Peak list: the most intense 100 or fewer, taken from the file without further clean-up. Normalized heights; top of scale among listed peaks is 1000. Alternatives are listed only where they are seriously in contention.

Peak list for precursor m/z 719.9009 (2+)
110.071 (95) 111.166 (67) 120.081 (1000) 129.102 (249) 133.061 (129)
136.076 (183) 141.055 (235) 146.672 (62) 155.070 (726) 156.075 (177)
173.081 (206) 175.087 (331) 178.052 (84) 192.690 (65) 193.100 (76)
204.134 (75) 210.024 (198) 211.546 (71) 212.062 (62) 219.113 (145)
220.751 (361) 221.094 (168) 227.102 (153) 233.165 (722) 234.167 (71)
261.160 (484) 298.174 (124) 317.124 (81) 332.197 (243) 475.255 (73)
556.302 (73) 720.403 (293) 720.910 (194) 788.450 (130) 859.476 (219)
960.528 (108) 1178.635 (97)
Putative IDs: {"IFAFTALTVVGDGK": "99%"}
Modified residues: none
Precursor error: +0.3 ppm
Share of listed intensity explained: 47%
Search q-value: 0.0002
Observed mass: 1437.787 Da
Order not fixed by the main ion series: I1-F2, L7-V9, V10-D12, G13-K14
Assigned peaks: imm(F) (120.081), y1-H2O (129.102), y2 (204.134), internal FA (219.113), a2 (233.165), a2 13C (234.167), b2 (261.160), b3 (332.197), y5 (475.255), y6-H2O (556.302), y8 (788.450), y9 (859.476), y10 (960.528), y12 (1178.635)

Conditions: Proteins were digested with trypsin. Acquired on Orbitrap Fusion. Fragment peaks have been charge-reduced to 1+ wherever their charge could be determined.